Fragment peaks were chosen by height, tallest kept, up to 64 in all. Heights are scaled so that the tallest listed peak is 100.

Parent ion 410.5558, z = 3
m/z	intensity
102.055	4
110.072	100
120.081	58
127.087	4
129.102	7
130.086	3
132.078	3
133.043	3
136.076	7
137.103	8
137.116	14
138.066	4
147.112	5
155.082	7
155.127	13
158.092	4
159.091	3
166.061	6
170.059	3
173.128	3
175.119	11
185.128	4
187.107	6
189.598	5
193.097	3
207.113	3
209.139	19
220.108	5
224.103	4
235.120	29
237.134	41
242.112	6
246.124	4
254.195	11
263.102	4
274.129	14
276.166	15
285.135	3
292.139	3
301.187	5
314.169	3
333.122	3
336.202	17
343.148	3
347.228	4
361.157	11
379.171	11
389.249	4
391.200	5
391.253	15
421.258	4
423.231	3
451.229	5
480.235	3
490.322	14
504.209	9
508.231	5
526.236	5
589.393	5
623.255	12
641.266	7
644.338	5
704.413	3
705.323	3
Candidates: {"HPGSFDVVHVK(+8)": "confident, 99%"}
Calculated mass: 1228.6444 Da
Precursor mass error: +0.9 ppm
Share of listed intensity explained: 73%
Backbone bonds with an ion: 9 of 10
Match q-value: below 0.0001
Labelled peaks: 110.072 (imm(H)), 120.081 (imm(F)), 127.087 (internal-PG-CO), 137.116 (y1-H2O), 155.082 (internal-PG), 155.127 (y1), 209.139 (internal-VH-CO), 224.103 (internal-PGS-H2O), 235.120 (b2), 237.134 (internal-VH), 242.112 (internal-PGS), 254.195 (y2), 263.102 (internal-FD), 274.129 (b3-H2O), 292.139 (b3), 314.169 (internal-DVV), 336.202 (internal-VVH), 361.157 (b4-H2O), 379.171 (b4), 391.253 (y3), 451.229 (internal-DVVH), 490.322 (y4), 504.209 (internal-PGSFD), 508.231 (b5-H2O), 526.236 (b5), 589.393 (y5), 623.255 (b6-H2O), 641.266 (b6), 704.413 (y6)

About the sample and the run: The specimen is from Homo sapiens. The study seeks nuclear proteins that bind specifically to nucleosomes carrying H2A lysine 119 monoubiquitination. Immobilised unmodified H2A or H2AK119ub1 mononucleosomes were incubated with SILAC light or heavy 293T nuclear extracts, and the pull-downs were combined and analysed in forward and label-swapped reverse experiments, each in duplicate. Recorded for this sample: strain: HEK293T; material: nuclear extract pull-down; extract: mononucleosome pull-down, in-gel digest; bait: H2AK119ub1 mononucleosome and unmodified H2A mononucleosome mixed. The digest was prepared with trypsin. Data were collected with HCD fragmentation on Q Exactive.